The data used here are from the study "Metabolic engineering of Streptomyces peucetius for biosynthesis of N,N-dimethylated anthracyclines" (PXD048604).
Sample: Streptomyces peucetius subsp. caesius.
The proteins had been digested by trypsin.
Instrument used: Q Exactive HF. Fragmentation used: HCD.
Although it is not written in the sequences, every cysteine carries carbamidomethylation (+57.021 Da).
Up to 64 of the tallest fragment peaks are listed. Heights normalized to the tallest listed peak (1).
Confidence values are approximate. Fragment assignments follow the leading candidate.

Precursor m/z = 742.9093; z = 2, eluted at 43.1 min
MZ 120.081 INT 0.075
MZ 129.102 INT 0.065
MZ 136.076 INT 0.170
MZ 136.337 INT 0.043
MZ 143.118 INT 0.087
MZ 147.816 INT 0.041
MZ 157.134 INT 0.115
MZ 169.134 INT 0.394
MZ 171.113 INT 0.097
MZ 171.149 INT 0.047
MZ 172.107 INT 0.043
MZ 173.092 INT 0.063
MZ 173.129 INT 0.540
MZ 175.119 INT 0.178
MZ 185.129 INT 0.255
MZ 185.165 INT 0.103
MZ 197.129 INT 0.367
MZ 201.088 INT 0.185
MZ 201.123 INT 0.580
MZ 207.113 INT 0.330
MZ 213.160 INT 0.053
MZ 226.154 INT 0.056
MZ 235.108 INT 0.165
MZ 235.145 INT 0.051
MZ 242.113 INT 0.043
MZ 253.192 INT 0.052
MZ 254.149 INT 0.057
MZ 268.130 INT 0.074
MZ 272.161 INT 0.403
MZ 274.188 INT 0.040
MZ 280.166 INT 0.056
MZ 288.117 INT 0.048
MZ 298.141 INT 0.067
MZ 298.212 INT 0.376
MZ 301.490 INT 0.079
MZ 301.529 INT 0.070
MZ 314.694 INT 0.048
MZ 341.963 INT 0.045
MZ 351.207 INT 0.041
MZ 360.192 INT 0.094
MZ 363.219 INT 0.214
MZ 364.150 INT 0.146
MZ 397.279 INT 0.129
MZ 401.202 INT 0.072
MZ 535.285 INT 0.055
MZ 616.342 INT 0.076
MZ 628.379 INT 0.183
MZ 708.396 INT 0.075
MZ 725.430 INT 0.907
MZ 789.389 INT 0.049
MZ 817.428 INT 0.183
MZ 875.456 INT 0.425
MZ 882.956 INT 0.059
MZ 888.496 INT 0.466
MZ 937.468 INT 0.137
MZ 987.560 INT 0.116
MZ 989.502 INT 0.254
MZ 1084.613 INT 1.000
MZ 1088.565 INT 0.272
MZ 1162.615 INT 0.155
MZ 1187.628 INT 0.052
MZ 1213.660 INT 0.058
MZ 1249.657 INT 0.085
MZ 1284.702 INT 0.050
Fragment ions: y1 +R at 175.119, y2 +V at 274.188, y6 at 628.379, y7 +P at 725.430, y7(2+) at 363.219, y8 +Y at 888.496, y9 +V at 987.560, y10 +P at 1084.613, y11 +E at 1213.660, y12 +A at 1284.702, b2 +SI at 201.123, b3 +A at 272.161, b4 +E at 401.202, y7-NH3 at 708.396, b3-H2O at 254.149, a2 at 173.129, int(PV-CO) at 169.134, int(AE-CO) at 173.092, int(PV) at 197.129, int(AE) at 201.088, int(AEP) at 298.141, int(PVY) at 360.192, immonium Y at 136.076
Proposed sequence: SIAEPVYPPGVTVR
P(correct): 99%
Also possible: nothing close
Modified residues: none | Formula: C68H109N17O20 | Theoretical neutral mass: 1483.8035 Da | Precursor error: +0.4 ppm | Backbone bonds with an ion: 9 of 13 | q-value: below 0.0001 | Observed mass: 1483.804 Da | Order taken from the database: S1-I2, P9-T12
Another precursor seems to contribute: ALLVVNPAATTTSAR [z=2] - b2 at 185.129, b3 at 298.212, b4 at 397.279, y5 at 535.285, y9 at 875.456, y10 at 989.502, y11 at 1088.565